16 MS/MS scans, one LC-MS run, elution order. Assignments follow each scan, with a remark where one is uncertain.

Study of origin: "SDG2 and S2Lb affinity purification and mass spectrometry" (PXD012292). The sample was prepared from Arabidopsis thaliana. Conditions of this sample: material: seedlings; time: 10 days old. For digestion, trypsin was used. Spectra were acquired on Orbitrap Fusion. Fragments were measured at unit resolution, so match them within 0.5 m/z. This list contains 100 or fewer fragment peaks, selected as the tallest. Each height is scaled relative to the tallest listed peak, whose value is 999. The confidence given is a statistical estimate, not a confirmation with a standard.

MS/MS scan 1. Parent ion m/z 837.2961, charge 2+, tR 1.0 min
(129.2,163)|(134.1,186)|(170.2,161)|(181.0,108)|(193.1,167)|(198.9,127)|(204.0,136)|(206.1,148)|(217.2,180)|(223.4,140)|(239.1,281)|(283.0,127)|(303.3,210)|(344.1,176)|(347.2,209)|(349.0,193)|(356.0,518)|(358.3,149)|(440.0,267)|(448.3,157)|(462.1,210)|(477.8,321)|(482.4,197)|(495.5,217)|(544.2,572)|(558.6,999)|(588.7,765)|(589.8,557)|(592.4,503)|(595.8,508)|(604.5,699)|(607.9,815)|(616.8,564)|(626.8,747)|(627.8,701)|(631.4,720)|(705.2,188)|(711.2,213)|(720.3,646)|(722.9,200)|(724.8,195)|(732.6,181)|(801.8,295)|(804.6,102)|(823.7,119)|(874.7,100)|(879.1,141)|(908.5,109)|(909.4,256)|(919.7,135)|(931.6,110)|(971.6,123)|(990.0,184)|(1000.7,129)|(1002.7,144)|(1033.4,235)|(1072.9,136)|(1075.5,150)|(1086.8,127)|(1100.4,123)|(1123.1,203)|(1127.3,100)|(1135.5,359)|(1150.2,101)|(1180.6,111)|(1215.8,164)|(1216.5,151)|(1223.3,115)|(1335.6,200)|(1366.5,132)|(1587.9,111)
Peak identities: none
ID: unidentified

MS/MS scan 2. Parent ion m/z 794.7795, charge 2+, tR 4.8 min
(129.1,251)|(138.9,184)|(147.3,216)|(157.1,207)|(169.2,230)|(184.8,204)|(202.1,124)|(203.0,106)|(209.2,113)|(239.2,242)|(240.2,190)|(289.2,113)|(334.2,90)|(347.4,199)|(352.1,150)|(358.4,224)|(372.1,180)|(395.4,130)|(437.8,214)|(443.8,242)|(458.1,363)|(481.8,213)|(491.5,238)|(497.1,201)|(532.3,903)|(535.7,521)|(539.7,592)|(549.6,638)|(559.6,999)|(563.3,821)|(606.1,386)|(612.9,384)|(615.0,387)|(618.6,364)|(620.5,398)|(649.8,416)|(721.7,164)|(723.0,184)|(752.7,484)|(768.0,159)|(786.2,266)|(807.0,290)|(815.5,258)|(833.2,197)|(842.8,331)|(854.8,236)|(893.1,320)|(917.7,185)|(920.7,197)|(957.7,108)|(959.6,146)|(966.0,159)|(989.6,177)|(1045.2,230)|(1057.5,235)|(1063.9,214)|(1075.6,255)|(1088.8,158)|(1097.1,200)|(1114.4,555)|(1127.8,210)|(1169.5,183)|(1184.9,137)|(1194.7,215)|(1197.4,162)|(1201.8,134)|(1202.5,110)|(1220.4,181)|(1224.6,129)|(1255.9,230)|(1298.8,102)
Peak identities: none
ID: no confident match

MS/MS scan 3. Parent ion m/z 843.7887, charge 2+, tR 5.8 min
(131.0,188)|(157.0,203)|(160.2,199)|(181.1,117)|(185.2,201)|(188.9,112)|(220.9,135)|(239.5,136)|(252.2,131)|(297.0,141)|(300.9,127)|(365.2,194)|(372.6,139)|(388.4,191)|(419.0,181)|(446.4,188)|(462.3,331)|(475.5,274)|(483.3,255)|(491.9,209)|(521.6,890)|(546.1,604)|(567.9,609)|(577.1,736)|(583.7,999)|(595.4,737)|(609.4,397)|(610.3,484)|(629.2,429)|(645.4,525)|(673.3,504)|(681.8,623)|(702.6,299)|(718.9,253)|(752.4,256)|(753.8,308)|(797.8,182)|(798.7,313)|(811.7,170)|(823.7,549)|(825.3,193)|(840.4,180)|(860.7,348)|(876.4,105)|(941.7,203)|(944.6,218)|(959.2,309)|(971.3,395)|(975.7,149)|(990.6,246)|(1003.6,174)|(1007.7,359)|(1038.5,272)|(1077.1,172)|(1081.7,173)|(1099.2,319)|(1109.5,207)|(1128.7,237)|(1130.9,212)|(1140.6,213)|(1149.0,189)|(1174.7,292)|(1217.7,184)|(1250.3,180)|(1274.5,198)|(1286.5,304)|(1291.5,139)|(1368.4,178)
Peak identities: none
ID: unassigned

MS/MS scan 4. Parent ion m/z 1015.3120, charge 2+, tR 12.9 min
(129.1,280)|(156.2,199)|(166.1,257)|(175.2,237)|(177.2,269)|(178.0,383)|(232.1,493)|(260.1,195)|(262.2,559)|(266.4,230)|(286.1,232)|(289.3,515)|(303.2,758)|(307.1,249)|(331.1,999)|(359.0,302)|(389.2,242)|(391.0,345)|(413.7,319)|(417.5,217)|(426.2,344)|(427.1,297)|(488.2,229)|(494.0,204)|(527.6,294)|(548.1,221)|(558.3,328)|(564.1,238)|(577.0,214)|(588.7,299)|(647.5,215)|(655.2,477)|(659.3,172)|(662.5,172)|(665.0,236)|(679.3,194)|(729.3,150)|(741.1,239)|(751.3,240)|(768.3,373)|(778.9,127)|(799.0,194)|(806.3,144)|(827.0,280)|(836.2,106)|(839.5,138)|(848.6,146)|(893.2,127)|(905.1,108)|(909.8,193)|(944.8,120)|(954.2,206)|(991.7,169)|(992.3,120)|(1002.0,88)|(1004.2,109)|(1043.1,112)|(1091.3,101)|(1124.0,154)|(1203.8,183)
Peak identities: none
ID: unknown

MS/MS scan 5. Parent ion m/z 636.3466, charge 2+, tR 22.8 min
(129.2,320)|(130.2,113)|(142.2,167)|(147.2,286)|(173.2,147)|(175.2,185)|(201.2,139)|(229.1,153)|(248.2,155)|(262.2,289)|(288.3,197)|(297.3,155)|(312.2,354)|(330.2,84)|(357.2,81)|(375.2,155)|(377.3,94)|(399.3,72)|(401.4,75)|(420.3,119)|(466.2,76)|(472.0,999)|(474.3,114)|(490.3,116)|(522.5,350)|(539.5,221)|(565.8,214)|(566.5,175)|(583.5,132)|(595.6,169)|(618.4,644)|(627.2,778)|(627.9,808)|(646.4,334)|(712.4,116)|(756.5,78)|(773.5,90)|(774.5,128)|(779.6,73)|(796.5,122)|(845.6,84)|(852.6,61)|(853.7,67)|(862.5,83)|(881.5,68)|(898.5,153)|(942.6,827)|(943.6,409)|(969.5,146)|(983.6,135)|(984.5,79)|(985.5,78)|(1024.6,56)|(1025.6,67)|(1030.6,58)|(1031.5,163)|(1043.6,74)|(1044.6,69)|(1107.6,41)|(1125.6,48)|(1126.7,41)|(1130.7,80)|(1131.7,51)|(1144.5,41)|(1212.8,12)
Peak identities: 129.2 y1-H2O, 147.2 y1, 312.2 b3-H2O, 330.2 b3, 399.3 a4, 472.0 y7^2, 845.6 y6, 942.6 y7, 943.6 y7 isotope, 969.5 b8, 1107.6 b9-H2O
ID: EEAPSIRWRK - 0.35

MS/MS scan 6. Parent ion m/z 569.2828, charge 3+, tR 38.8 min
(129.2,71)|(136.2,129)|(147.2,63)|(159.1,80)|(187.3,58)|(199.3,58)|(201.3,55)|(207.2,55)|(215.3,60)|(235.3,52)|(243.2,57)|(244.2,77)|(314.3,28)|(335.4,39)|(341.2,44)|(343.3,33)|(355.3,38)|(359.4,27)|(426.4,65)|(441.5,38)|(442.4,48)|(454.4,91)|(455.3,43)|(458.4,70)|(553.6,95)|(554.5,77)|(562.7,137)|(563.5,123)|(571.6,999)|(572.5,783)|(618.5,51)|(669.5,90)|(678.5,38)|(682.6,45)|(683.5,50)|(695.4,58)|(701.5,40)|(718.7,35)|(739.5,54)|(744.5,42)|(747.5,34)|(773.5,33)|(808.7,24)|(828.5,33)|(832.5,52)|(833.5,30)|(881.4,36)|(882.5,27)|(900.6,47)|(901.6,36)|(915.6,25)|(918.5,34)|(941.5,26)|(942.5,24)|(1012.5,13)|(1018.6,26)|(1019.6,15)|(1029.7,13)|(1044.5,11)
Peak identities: none
ID: no confident match

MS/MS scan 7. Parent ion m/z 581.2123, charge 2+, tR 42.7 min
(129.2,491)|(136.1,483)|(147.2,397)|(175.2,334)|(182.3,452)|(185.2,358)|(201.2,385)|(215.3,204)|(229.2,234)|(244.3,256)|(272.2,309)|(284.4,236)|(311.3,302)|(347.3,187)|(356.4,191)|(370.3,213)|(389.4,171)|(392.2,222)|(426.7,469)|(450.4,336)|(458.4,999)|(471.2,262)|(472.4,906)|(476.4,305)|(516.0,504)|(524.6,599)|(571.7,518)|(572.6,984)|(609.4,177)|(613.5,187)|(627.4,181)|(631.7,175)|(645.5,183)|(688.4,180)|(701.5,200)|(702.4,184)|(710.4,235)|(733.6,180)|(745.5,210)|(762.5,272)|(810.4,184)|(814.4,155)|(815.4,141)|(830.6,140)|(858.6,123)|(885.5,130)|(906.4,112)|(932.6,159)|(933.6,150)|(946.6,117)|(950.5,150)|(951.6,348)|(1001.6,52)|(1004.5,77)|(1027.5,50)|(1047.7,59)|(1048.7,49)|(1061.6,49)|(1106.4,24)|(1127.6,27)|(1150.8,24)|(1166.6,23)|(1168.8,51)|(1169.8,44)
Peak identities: none
ID: no confident match

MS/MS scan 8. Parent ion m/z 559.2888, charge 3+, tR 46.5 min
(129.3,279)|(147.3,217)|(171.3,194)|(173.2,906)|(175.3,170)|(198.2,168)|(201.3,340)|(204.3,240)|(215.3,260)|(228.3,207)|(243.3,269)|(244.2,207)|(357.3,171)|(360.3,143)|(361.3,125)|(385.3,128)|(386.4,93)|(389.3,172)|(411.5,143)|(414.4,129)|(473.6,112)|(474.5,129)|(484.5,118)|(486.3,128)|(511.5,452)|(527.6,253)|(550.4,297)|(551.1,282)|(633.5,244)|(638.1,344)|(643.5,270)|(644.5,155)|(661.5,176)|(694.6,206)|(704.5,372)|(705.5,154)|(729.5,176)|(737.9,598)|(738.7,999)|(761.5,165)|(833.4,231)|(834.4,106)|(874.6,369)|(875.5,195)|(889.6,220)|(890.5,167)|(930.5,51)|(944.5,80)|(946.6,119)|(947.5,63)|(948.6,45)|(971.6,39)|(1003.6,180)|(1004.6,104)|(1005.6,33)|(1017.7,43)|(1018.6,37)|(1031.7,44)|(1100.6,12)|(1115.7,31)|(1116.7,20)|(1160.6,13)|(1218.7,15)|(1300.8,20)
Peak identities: none
ID: no peptide assigned

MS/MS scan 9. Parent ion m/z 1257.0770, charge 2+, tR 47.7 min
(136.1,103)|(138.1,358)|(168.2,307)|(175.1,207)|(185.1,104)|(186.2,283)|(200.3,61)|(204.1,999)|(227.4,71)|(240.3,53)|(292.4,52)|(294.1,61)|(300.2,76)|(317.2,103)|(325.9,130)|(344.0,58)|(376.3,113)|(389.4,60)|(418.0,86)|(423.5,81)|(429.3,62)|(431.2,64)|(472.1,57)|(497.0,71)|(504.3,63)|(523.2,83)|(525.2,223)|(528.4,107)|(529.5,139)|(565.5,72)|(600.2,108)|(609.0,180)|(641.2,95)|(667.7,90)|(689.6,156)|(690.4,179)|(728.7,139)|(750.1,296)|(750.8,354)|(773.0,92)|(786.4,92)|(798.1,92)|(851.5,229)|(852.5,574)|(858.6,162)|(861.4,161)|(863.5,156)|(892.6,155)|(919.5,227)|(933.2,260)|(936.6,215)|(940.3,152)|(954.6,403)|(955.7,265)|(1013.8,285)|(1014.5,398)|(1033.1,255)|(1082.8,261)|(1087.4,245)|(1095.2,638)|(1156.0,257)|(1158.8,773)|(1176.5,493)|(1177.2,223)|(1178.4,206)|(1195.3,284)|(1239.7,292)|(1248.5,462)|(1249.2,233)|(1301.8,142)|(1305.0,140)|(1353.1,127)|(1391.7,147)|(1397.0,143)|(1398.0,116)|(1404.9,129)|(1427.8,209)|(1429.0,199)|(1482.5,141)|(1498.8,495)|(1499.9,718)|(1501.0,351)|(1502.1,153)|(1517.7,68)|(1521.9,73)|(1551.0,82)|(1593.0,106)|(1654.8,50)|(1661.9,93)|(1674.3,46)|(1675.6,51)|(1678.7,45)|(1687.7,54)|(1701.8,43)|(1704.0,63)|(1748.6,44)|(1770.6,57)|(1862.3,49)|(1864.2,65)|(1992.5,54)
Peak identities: none
ID: no peptide assigned

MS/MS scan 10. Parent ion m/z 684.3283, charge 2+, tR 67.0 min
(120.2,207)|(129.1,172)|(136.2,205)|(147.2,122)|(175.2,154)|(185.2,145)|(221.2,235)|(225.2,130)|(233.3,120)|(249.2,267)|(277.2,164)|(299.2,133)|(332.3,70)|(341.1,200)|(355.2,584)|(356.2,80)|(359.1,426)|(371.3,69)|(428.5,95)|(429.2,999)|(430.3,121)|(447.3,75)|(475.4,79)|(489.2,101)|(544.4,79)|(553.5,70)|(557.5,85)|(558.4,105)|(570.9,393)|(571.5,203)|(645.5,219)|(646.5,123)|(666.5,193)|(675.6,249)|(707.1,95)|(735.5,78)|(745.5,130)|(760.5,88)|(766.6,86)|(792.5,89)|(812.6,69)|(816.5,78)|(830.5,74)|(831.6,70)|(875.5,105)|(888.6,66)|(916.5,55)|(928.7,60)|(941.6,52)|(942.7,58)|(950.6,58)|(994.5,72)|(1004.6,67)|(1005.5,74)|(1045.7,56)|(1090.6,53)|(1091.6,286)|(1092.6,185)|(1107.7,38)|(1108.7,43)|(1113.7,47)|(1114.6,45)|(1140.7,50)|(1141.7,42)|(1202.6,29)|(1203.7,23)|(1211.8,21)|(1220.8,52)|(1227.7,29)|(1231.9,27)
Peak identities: 175.2 y1, 249.2 a2, 277.2 b2, 429.2 y7-H2O^2, 475.4 b4-H2O, 645.5 y5, 646.5 y5 isotope, 675.6 precursor-H2O^2, 760.5 y6, 875.5 y7, 1004.6 y8, 1091.6 y9, 1092.6 y9 isotope, 1202.6 y10-H2O, 1220.8 y10
ID: FESEDDPLFLR - 0.90
Precursor error: +1.1 ppm | Matched intensity: 33% | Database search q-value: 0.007 | Stretches of unproven order: P7-L10

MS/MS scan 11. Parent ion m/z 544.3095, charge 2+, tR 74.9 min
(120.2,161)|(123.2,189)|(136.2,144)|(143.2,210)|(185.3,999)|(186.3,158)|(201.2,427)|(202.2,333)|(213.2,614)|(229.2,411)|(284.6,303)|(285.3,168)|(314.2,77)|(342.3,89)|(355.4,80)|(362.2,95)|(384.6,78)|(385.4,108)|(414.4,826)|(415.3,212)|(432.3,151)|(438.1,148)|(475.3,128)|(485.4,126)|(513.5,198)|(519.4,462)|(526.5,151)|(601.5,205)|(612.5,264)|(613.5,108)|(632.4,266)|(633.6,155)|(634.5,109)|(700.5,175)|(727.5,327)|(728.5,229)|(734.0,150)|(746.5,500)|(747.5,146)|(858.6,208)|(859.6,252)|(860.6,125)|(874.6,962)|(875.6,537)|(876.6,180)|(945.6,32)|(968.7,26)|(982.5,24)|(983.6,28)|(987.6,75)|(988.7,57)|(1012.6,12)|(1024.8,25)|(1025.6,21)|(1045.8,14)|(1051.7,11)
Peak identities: none
ID: no reliable match

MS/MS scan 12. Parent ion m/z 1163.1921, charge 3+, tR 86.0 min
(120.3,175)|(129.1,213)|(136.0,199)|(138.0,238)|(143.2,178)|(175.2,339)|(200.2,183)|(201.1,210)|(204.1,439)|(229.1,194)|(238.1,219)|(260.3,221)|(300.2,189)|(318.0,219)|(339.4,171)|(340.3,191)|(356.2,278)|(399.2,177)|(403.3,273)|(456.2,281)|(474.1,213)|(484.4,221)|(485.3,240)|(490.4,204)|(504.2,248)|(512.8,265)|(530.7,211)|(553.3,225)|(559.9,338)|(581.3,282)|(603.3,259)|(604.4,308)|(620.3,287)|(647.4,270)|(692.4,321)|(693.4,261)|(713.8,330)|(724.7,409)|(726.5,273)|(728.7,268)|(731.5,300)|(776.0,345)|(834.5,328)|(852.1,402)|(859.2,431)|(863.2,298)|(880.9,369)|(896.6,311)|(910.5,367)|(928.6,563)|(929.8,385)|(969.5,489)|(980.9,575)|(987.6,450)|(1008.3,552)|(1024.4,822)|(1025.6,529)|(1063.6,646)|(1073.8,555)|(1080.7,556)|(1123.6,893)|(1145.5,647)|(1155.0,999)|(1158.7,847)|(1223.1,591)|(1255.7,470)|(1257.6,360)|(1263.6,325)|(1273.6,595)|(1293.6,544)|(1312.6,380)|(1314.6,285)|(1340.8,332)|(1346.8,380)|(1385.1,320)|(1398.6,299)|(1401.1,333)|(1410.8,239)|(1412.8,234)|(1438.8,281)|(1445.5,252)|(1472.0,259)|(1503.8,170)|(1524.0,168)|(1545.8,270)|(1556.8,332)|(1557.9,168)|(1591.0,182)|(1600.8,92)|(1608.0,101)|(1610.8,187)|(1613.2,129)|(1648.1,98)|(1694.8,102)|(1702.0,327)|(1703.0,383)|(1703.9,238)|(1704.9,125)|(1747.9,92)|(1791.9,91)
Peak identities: none
ID: no peptide assigned

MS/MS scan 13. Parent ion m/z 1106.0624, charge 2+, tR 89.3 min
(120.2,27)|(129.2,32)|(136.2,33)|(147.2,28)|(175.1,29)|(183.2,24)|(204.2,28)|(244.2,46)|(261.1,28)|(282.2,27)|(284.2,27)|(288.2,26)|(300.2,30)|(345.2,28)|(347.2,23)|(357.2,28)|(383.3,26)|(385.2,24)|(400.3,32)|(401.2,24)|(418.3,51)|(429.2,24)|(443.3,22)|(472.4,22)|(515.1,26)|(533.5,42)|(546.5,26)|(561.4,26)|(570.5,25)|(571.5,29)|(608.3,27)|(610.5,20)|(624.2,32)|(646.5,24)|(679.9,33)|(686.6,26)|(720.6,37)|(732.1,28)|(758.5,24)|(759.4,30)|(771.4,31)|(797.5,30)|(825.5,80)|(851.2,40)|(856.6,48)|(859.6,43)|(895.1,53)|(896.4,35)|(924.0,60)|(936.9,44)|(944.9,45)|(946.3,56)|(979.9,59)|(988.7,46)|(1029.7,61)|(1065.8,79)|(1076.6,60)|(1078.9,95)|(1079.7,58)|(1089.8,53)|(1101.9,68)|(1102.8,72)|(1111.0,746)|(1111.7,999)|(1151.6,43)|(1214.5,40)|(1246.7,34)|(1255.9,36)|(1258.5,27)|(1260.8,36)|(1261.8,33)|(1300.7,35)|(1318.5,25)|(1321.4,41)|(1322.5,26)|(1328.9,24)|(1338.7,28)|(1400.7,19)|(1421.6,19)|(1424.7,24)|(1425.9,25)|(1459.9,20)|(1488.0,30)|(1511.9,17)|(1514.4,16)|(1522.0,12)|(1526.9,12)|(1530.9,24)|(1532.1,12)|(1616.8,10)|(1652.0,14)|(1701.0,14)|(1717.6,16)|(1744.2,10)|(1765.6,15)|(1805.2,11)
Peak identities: none
ID: no reliable match

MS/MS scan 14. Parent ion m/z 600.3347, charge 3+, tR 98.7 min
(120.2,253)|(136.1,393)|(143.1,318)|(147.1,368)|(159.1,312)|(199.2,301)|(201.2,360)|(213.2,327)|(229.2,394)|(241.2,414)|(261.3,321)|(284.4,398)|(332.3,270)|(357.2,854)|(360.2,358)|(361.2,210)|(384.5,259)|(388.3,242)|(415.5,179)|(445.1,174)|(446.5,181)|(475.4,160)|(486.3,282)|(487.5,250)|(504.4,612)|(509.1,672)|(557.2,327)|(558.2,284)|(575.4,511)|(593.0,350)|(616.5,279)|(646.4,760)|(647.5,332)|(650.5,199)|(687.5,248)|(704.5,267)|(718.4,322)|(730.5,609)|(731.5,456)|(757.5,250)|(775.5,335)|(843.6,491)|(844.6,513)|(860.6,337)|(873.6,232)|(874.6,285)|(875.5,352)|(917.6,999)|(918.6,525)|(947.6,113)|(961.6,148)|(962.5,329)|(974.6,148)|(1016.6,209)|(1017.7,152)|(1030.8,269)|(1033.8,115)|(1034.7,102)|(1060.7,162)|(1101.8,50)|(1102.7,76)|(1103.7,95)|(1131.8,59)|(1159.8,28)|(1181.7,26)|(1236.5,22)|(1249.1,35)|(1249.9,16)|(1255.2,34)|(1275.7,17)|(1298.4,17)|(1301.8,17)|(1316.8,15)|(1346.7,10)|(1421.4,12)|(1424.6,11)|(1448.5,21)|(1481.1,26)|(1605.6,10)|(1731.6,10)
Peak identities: none
ID: no confident match

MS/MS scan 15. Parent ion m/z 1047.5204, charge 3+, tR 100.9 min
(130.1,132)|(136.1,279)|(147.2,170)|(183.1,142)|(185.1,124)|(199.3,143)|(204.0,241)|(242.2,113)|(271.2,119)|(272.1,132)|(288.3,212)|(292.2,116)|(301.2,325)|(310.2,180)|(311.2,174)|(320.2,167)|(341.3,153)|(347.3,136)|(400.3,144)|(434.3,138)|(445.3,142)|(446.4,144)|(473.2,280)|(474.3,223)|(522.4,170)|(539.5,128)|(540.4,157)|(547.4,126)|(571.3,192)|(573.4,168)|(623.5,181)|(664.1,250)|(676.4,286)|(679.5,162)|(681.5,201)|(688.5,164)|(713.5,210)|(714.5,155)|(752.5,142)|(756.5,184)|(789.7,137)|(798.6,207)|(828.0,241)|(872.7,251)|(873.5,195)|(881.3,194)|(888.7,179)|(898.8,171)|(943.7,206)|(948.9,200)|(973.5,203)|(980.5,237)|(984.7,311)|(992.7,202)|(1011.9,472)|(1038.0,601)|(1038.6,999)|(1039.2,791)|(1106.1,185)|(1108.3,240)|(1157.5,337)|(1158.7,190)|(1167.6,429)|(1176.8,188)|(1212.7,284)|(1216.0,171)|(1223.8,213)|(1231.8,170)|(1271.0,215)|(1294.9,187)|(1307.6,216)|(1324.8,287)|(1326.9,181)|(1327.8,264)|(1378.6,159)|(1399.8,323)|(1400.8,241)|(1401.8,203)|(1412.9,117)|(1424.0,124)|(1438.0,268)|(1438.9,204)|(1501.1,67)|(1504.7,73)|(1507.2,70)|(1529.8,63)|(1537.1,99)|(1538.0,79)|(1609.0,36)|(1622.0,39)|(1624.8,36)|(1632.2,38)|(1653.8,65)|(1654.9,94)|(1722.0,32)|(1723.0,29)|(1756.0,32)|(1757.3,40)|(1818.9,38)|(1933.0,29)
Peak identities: none
ID: unidentified

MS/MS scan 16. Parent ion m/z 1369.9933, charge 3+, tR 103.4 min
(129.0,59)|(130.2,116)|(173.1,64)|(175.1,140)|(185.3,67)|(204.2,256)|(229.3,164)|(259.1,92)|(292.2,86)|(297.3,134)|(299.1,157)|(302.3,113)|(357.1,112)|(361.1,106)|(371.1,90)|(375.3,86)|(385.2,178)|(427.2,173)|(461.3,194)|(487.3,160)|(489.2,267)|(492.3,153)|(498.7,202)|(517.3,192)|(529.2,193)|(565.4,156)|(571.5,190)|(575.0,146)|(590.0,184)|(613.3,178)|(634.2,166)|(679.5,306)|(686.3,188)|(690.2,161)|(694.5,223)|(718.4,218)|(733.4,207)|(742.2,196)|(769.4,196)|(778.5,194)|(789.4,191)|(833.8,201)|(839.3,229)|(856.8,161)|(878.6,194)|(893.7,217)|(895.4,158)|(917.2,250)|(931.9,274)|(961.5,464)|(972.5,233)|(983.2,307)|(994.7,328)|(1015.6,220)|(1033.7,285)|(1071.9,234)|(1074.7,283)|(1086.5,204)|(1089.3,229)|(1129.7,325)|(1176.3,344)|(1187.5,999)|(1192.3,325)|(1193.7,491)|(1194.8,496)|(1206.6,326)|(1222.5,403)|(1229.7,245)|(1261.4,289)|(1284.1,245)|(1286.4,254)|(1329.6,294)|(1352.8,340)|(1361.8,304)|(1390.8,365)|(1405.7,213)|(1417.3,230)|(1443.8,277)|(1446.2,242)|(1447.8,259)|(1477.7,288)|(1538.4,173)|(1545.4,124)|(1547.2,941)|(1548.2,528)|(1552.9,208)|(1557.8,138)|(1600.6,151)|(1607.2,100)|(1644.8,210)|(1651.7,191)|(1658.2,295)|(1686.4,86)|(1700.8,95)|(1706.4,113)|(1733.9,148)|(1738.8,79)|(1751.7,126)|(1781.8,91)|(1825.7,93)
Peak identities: none
ID: unidentified